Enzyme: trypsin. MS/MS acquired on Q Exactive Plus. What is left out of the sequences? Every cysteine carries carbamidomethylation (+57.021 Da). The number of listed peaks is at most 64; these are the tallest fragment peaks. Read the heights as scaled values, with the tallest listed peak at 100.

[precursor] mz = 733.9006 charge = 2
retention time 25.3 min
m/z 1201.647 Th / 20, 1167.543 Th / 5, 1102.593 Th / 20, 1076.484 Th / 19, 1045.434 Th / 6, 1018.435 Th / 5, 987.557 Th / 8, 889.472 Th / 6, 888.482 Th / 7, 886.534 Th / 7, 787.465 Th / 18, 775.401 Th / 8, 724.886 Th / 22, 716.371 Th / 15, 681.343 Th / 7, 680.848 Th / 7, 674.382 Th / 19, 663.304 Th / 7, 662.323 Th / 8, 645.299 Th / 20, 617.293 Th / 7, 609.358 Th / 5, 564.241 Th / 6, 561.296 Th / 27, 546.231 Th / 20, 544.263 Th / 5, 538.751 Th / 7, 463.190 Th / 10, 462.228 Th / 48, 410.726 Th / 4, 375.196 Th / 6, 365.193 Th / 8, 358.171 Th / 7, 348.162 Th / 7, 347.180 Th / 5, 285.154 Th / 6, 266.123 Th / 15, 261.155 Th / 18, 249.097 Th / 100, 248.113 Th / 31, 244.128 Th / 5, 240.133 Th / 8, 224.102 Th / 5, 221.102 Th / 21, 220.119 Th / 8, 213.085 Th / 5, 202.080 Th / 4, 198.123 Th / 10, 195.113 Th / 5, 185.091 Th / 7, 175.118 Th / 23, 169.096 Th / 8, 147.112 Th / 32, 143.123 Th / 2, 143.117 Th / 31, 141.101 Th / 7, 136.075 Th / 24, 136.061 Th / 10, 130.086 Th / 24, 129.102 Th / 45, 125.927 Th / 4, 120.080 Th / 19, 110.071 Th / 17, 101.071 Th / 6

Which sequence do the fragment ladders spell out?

The precursor, m/z 733.9006 with charge state 2+, has neutral mass 1465.787 Da.

Starting from water plus a proton (19.018), the y series reads from the C-terminus:
y1 147.112: +128.094 = K
y2 261.155: +114.043 = N
y3 375.196: +114.041 = N
y4 462.228: +87.032 = S
y5 561.296: +99.068 = V
y6 674.382: +113.086 = L/I
y7 787.465: +113.083 = L/I
y8 886.534: +99.069 = V
y10 1102.593: +216.059 = a gap, perhaps D + T, or E + S
Mass difference, last y ion to MH+: 364.20 = an unread stretch

The b series is read from the N-terminus and starts from a proton (1.007):
b2 266.123: +265.116 = a gap, perhaps H + Q
b3 365.193: +99.070 = V

Putting the steps together: [gap 265.116]V[gap 216.059]VLLVSNNK. This is not a full sequence. Mass does not tell L from I, so L stands for either.

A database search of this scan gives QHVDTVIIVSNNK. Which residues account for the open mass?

QH accounts for the 265.116 gap (calc. 265.117).
DT accounts for the 216.059 gap (calc. 216.075).
Peptide mass: 1465.789 Da (calculated).

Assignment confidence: firm
Peak labels: 147.112 = y1; 261.155 = y2; 375.196 = y3; 462.228 = y4; 561.296 = y5; 674.382 = y6; 787.465 = y7; 886.534 = y8; 1102.593 = y10; 266.123 = b2; 365.193 = b3; 129.102 = y1-H2O; 130.086 = y1-NH3; 244.128 = y2-NH3; 358.171 = y3-NH3; 544.263 = y5-NH3; 248.113 = b2-H2O; 249.097 = b2-NH3; 347.180 = b3-H2O; 348.162 = b3-NH3; 463.190 = b4-NH3; 564.241 = b5-NH3; 662.323 = b6-H2O; 663.304 = b6-NH3; 775.401 = b7-H2O; 888.482 = b8-H2O; 889.472 = b8-NH3; 987.557 = b9-H2O; 101.071 = a1; 724.886 = precursor-H2O++; 202.080 = SN internal; 110.071 = imm H